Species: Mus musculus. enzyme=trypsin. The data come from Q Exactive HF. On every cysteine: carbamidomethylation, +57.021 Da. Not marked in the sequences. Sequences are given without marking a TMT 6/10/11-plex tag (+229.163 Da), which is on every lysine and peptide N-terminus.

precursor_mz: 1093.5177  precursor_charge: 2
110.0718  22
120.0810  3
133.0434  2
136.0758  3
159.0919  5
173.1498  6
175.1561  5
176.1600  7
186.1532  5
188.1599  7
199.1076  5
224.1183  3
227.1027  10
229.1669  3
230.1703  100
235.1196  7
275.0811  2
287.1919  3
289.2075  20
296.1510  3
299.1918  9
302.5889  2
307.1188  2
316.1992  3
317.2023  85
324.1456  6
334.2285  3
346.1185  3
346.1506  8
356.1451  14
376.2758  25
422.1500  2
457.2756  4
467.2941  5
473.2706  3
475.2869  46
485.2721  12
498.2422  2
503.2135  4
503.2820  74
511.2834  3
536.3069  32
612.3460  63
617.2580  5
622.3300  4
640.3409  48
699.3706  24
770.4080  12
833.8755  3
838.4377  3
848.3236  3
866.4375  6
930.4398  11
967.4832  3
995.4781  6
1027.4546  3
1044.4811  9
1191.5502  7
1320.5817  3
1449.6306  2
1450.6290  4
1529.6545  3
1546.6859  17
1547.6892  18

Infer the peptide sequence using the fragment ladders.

From precursor m/z 1093.5177 and charge 2+, the neutral mass comes to 2185.021 Da.

The y series is read from the C-terminus and starts from water plus a proton (19.018):
y1 376.2758: +357.2580 = K(+229.16)
y2 536.3069: +160.0311 = C(+57.02)
y3 699.3706: +163.0637 = Y
y4 770.4080: +71.0374 = A
y5 930.4398: +160.0318 = C(+57.02)
y6 1044.4811: +114.0413 = N
y7 1191.5502: +147.0691 = F
y8 1320.5817: +129.0315 = E
y9 1449.6306: +129.0489 = E
y10 1546.6859: +97.0553 = P
How far from the last y ion to MH+? 639.34 = a gap, not read here

b ladder from the N-terminus, baseline proton = 1.007:
b1 317.2023: +316.1950 = S with the terminal +229.16
b2 503.2820: +186.0797 = W
b3 640.3409: +137.0589 = H
b5 866.4375: +226.0966 = a gap that fits E + P (order open)
b6 995.4781: +129.0406 = E

The matched peptide reads SWHPEEFNCAYCK and has a calculated mass of 2185.013 Da.

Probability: 99%
What each peak is: 110.0718 [imm H]; 120.0810 [imm F]; 133.0434 [imm C(cam)]; 136.0758 [imm Y]; 159.0919 [imm W]; 199.1076 [internal PE-CO]; 227.1027 [internal PE]; 230.1703 [intact tag]; 235.1196 [internal HP]; 275.0811 [internal NC]; 289.2075 [a1]; 296.1510 [internal WH-CO]; 317.2023 [b1]; 324.1456 [internal WH]; 346.1185 [internal NCA]; 356.1451 [internal PEE]; 376.2758 [y1]; 422.1500 [internal FNC]; 475.2869 [a2]; 485.2721 [b2-H2O]; 498.2422 [b6++]; 503.2135 [internal PEEF]; 503.2820 [b2]; 536.3069 [y2]; 612.3460 [a3]; 617.2580 [internal PEEFN]; 622.3300 [b3-H2O]; 640.3409 [b3]; 699.3706 [y3]; 770.4080 [y4]; 838.4377 [a5]; 866.4375 [b5]; 930.4398 [y5]; 967.4832 [a6]; 995.4781 [b6]; 1027.4546 [y6-NH3]; 1044.4811 [y6]; 1191.5502 [y7]; 1320.5817 [y8]; 1449.6306 [y9]; 1450.6290 [y9 13C]; 1529.6545 [y10-NH3]; 1546.6859 [y10]; 1547.6892 [y10 13C]